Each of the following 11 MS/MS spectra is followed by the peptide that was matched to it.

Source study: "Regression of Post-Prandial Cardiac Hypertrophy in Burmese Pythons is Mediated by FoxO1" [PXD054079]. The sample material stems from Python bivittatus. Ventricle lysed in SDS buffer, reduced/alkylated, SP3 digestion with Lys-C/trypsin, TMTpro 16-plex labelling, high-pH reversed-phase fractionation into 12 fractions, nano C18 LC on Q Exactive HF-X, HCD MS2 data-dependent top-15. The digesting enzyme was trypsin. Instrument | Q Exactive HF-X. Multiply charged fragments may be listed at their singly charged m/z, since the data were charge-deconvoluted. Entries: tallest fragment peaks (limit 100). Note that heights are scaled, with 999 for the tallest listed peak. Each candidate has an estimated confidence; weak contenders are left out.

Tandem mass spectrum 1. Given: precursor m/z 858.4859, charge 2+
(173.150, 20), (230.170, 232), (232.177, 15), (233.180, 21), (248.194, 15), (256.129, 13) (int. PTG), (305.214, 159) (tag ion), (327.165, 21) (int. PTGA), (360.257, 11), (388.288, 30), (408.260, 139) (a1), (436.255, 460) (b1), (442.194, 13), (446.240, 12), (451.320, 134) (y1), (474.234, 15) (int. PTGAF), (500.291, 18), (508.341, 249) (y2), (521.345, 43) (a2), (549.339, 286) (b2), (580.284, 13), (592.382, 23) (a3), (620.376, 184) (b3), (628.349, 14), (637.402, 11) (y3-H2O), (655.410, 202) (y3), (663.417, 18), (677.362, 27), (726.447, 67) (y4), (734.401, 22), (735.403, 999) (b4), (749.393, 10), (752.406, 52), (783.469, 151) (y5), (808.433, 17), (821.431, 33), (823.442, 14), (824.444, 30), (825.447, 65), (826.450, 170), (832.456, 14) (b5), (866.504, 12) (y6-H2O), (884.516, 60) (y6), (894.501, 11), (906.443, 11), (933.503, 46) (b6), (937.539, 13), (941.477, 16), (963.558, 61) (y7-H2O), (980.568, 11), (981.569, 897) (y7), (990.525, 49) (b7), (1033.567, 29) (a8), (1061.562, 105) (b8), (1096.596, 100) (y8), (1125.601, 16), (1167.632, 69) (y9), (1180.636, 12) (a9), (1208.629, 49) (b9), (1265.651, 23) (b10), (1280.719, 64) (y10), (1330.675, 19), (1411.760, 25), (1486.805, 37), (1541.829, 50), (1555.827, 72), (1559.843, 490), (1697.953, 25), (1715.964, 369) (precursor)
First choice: [TMTpro]-MLADPTGAFGK[TMTpro]
Probability: 0.99
Not ruled out: n/a
PTMs: a TMTpro tag on the N-terminus and a TMTpro tag on K11; Cleavages seen: 10 of 10; Stretches of unproven order: none

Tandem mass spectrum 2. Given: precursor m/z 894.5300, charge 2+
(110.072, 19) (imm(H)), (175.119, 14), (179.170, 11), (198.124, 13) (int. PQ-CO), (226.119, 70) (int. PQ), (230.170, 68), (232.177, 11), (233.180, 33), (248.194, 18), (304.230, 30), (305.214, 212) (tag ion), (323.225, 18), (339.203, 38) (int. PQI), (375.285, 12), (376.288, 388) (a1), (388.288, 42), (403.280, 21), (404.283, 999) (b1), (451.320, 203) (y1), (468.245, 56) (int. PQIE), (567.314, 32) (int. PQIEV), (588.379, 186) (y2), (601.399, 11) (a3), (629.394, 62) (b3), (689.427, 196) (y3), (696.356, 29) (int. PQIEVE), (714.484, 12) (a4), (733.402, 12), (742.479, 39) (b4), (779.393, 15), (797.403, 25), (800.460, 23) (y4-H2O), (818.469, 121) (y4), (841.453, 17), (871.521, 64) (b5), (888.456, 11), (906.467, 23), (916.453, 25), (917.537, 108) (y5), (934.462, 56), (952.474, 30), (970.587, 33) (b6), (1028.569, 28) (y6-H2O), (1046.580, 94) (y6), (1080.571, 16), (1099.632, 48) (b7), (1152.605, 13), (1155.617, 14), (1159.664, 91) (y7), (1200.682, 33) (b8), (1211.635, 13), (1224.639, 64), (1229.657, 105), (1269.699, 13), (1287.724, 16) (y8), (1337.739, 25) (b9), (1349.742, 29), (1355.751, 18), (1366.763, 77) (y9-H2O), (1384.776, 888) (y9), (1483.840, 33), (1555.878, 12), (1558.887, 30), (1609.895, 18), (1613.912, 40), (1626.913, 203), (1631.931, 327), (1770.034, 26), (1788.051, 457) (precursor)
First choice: [TMTpro]-VPQIEVETHK[TMTpro]
Probability: 0.99
Not ruled out: n/a
PTMs: a TMTpro tag on the N-terminus and a TMTpro tag on K10; Cleavages seen: 9 of 9; Stretches of unproven order: none

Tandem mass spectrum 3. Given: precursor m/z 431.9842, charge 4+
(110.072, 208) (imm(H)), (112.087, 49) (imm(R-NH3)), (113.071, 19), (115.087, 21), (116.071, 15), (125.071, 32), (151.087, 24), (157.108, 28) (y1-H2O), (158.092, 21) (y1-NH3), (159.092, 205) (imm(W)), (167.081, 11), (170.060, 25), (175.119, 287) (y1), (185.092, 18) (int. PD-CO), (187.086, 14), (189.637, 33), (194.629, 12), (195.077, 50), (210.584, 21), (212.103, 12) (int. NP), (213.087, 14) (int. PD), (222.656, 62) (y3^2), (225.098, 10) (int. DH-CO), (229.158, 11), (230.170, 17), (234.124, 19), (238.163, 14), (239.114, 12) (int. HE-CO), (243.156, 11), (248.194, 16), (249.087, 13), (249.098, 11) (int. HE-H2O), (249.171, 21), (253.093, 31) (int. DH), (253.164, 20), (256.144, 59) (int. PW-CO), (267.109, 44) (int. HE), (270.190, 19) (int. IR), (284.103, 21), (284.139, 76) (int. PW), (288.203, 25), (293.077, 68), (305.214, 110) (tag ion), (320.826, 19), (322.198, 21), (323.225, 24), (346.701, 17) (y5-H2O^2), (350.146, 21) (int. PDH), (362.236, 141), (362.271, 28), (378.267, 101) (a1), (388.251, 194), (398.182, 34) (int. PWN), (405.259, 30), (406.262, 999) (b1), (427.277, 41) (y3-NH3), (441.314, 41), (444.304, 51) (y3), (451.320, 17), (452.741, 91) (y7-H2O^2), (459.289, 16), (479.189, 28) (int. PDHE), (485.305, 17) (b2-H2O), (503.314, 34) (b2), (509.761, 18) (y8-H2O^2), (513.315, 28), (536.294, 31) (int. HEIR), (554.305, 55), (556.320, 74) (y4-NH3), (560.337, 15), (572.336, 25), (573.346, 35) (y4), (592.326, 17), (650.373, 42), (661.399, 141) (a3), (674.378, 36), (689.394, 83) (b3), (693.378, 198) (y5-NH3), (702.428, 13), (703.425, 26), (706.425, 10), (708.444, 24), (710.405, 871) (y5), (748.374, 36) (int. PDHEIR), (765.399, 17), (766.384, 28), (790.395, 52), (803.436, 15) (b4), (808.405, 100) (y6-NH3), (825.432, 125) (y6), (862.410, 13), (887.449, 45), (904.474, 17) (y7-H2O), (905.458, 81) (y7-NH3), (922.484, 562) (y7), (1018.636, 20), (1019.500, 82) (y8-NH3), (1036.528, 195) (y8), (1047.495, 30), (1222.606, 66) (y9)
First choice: [TMTpro]-TPWNPDHEIRR
Probability: 0.99
Not ruled out: n/a
PTMs: a TMTpro tag on the N-terminus; Cleavages seen: 9 of 10; Stretches of unproven order: I9-R10

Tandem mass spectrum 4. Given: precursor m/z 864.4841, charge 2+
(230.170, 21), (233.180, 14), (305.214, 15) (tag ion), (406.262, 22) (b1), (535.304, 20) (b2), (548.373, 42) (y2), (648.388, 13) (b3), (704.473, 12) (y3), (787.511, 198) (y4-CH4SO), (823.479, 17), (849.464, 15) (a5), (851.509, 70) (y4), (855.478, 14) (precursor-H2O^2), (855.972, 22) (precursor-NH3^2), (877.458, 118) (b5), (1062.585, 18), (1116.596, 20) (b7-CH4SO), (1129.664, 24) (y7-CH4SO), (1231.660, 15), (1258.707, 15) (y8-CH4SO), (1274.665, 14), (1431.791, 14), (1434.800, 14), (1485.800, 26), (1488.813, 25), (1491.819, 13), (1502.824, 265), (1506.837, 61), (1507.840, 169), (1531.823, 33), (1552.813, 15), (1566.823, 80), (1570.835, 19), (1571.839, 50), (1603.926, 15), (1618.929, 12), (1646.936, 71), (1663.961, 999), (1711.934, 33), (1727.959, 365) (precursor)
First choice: [TMTpro]-TELNDM[Oxidation]RPK[TMTpro]
Probability: 0.90
Not ruled out: n/a
PTMs: a TMTpro tag on the N-terminus, oxidation on M6 and a TMTpro tag on K9; Cleavages seen: 6 of 8; Stretches of unproven order: N4-D5, P8-K9

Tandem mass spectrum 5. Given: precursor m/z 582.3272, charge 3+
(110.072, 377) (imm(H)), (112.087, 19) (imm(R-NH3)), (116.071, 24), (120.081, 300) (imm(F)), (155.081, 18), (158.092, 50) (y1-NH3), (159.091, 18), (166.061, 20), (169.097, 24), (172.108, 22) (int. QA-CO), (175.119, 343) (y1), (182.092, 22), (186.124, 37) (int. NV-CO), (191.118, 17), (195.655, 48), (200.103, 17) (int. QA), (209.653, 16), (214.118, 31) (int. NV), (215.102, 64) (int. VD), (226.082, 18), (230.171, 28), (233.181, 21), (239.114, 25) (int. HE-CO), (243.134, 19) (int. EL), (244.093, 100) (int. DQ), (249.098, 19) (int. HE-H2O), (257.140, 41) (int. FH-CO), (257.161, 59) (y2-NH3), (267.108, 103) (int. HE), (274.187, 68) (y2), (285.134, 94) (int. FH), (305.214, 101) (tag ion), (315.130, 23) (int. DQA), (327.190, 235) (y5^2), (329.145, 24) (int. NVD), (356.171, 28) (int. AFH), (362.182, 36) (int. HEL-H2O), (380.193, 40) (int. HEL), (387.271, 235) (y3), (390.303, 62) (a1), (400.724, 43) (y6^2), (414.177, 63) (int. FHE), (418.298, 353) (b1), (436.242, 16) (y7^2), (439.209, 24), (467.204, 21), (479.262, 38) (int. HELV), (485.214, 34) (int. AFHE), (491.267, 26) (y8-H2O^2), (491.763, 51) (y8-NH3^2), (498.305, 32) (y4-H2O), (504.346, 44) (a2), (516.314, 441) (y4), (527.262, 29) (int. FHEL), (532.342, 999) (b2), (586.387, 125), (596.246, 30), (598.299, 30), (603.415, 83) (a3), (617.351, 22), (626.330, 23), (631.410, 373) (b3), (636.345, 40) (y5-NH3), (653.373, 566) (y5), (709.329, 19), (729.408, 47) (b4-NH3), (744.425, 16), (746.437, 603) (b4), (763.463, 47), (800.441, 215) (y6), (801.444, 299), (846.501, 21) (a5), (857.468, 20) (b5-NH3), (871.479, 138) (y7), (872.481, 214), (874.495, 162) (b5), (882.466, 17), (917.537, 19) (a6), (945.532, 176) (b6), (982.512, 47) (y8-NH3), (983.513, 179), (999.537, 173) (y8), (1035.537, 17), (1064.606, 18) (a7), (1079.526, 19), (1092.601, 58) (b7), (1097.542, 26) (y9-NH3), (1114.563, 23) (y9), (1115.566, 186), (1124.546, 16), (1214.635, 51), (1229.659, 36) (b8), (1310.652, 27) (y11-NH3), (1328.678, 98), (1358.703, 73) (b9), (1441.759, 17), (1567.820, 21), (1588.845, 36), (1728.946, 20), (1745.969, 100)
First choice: [TMTpro]-LNVDQAFHELVR
Probability: 0.99
Not ruled out: n/a
PTMs: a TMTpro tag on the N-terminus; Cleavages seen: 11 of 11; Stretches of unproven order: none

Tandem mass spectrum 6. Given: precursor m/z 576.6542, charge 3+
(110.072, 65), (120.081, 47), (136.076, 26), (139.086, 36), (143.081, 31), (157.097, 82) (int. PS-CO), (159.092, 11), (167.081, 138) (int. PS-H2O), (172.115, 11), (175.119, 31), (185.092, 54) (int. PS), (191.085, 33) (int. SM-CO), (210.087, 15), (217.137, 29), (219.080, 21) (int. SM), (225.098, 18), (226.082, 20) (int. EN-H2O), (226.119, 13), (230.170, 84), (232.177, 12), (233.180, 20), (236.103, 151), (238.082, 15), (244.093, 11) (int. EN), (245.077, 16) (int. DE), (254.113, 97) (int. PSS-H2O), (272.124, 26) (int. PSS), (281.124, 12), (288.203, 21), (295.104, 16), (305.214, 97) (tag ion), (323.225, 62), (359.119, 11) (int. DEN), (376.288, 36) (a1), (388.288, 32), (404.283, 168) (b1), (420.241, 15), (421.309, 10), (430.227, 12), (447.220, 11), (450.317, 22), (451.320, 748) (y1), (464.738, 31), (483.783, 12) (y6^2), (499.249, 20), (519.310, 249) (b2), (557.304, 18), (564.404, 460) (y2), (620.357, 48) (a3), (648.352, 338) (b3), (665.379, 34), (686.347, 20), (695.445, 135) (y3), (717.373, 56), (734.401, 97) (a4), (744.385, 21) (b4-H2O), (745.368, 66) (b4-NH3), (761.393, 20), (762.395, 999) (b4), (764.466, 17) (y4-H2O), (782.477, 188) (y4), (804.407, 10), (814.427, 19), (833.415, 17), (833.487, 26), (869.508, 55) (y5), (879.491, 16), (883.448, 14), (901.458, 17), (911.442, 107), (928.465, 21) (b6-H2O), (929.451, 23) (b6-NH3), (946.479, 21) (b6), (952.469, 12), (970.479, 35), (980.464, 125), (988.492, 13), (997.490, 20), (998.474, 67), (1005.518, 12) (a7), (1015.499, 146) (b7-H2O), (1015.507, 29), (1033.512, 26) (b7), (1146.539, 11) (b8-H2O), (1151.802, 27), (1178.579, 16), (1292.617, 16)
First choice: [TMTpro]-VDENPSSMLK[TMTpro]
Probability: 0.99
Not ruled out: n/a
PTMs: a TMTpro tag on the N-terminus and a TMTpro tag on K10; Cleavages seen: 9 of 9; Stretches of unproven order: none

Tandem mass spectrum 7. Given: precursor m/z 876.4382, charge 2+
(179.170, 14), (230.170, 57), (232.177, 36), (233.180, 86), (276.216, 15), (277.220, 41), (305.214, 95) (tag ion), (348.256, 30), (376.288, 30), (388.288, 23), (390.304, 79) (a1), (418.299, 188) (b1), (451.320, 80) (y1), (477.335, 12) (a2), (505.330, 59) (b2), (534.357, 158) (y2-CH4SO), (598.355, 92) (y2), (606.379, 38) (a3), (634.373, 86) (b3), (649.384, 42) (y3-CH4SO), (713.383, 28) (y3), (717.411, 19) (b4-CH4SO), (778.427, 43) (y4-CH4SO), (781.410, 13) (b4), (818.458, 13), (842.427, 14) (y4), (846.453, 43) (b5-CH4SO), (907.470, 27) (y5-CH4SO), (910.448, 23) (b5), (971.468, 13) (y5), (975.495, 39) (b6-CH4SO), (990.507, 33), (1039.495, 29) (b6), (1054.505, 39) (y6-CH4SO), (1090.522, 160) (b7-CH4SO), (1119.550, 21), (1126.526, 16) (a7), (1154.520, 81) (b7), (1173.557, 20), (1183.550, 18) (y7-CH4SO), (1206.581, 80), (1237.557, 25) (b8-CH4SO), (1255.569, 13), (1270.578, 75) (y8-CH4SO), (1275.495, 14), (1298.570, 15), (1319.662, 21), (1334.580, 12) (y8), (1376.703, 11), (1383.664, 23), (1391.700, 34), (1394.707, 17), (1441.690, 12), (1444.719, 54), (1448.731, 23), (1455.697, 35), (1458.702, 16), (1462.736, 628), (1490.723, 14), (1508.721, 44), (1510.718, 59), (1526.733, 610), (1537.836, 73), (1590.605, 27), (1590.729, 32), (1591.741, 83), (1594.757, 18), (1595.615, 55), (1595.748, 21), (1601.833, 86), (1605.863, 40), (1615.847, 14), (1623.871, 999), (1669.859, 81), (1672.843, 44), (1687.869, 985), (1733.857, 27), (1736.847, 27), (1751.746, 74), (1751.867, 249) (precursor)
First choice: [TMTpro]-LSEM[Oxidation]EEDM[Oxidation]K[TMTpro]
Probability: 0.90
Not ruled out: n/a
PTMs: a TMTpro tag on the N-terminus, oxidation on M4, oxidation on M8 and a TMTpro tag on K9; Cleavages seen: 8 of 8; Stretches of unproven order: none

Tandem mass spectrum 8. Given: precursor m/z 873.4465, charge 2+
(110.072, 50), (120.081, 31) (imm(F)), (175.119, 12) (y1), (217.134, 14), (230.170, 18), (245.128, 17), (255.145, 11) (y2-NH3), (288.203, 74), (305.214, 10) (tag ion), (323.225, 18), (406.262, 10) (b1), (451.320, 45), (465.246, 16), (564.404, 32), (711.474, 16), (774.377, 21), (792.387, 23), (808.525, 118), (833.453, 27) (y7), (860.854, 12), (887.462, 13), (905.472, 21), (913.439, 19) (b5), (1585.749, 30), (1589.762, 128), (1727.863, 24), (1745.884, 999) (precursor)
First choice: [TMTpro]-TFNMDEYVGLPR
Probability: 0.90
Not ruled out: n/a
PTMs: a TMTpro tag on the N-terminus; Cleavages seen: 3 of 11; Stretches of unproven order: F2-D5, E6-P11

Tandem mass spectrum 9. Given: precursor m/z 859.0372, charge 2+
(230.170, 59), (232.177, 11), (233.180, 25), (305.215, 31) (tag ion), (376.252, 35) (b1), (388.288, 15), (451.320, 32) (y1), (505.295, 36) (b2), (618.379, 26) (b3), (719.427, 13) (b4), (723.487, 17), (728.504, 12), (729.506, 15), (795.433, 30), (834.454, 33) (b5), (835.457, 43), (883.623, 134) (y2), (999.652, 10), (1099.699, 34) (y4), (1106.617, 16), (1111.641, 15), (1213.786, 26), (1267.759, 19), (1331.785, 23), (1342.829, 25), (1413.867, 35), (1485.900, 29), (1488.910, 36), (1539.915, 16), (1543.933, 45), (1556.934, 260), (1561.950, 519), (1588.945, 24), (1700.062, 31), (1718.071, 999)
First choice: [TMTpro]-AELTDK[TMTpro]K[TMTpro]
Probability: 0.90
Not ruled out: n/a
PTMs: a TMTpro tag on the N-terminus, a TMTpro tag on K6 and a TMTpro tag on K7; Cleavages seen: 6 of 6; Stretches of unproven order: none

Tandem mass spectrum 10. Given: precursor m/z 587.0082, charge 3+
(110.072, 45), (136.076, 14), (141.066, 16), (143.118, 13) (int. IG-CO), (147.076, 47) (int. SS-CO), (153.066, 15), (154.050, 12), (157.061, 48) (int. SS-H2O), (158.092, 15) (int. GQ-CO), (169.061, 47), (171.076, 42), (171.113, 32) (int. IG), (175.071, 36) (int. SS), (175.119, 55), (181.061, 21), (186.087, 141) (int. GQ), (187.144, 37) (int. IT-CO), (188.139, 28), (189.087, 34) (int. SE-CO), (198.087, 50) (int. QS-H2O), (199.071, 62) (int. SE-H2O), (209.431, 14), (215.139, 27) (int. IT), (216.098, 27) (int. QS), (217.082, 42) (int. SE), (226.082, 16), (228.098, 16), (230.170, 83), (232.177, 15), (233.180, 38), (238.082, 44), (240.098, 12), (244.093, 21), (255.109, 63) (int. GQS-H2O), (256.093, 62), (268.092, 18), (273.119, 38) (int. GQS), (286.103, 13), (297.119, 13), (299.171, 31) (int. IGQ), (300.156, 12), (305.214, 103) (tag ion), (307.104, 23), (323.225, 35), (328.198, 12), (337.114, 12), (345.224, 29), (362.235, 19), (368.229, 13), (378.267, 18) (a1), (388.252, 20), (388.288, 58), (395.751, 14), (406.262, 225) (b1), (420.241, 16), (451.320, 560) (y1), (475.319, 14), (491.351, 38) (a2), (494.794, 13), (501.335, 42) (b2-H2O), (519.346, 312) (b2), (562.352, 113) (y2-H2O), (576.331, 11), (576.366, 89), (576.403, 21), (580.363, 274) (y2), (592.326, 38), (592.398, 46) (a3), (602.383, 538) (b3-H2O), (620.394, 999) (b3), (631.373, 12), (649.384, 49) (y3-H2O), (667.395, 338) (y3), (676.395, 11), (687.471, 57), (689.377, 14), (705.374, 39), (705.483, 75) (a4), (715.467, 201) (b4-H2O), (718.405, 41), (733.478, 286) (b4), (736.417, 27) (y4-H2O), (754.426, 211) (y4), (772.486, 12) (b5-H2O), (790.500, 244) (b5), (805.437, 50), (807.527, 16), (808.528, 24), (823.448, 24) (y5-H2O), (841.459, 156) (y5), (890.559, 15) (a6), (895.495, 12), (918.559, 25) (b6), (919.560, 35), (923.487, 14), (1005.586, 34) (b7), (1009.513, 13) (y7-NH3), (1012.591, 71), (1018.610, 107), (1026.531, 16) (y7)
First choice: [TMTpro]-TITIGQSSSEK[TMTpro]
Probability: 0.99
Not ruled out: n/a
PTMs: a TMTpro tag on the N-terminus and a TMTpro tag on K11; Cleavages seen: 10 of 10; Stretches of unproven order: none

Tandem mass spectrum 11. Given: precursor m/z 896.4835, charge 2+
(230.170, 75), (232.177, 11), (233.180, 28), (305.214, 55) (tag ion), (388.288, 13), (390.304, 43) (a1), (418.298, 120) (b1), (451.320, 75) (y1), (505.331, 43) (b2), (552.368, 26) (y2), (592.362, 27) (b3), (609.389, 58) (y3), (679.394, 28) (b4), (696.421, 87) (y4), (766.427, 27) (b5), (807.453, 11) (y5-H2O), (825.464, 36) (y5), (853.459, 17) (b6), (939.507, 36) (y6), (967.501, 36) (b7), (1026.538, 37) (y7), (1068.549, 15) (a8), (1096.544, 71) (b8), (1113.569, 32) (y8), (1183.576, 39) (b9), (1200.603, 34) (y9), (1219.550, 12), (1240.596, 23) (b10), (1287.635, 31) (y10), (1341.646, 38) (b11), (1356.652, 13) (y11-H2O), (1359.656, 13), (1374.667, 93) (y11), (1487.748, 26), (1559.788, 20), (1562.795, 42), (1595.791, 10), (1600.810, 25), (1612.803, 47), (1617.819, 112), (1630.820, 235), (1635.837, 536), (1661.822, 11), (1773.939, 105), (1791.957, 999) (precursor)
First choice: [TMTpro]-LSSSSSNESGTK[TMTpro]
Probability: 0.99
Not ruled out: n/a
PTMs: a TMTpro tag on the N-terminus and a TMTpro tag on K12; Cleavages seen: 11 of 11; Stretches of unproven order: none